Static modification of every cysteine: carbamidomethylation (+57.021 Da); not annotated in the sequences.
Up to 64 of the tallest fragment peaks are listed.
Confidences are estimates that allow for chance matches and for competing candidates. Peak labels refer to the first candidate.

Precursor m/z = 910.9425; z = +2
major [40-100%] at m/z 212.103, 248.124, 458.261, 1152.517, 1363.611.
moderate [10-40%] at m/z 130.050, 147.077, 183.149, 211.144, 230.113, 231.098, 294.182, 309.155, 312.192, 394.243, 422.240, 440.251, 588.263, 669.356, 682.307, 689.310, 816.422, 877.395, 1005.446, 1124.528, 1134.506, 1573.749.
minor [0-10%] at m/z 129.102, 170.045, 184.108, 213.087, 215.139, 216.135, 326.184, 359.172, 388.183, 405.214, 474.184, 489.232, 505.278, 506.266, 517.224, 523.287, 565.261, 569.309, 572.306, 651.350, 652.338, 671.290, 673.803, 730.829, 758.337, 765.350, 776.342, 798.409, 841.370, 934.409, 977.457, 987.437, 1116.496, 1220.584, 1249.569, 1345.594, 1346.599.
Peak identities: 147.077 y1 +Q, 248.124 y2 +T, 458.261 y4 +PL, 572.306 y5 +N, 669.356 y6 +P, 816.422 y7 +F, 216.135 b2 +SK, 388.183 b4 +GD, 517.224 b5 +E, 588.263 b6 +A, 689.310 b7 +T, 776.342 b8 +S, 877.395 b9 +T, 934.409 b10 +G, 1005.446 b11 +A, 1152.517 b12 +F, 1249.569 b13 +P, 1363.611 b14 +N, 682.307 b14²⁺, 730.829 b15²⁺ +P, 1573.749 b16 +L, 130.050 y1-NH3, 230.113 y2-H2O, 231.098 y2-NH3, 440.251 y4-H2O, 651.350 y6-H2O, 798.409 y7-H2O, 758.337 b8-H2O, 987.437 b11-H2O, 1134.506 b12-H2O, 1345.594 b14-H2O, 673.803 b14-NH3²⁺, 489.232 a5, 977.457 a11, 1124.528 a12, 183.149 internal PL-CO, 184.108 internal PN-CO, 211.144 internal PL, 212.103 internal PN, 215.139 internal LT, 294.182 internal PLT-H2O, 309.155 internal PNP, 312.192 internal PLT, 359.172 internal FPN, 422.240 internal PNPL, 523.287 internal PNPLT
Peptide: SKGDEATSTGAFPNPLTQ (99%)
Modifications: none
Molecular formula: C77H121N21O30
Theoretical neutral mass: 1819.8588 Da
Bonds covered: 15 of 17
Protein match: Uncharacterized protein C17orf78 homolog (Gm11437, Q5QR91)
Protein positions: 166-183
Species: Mus musculus
Measured neutral mass: 1819.870 Da
Residues the ladder does not order: S1-K2, G3-D4

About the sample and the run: Organism(s): Mus musculus. The sample: strain: Sf9 cells; material: purified protein from culture medium (gel band); genotype: expression of mouse Gm11437-FLAG-His; extract: in-gel digestion. Peptides were produced with trypsin as the protease. Acquired on Q Exactive.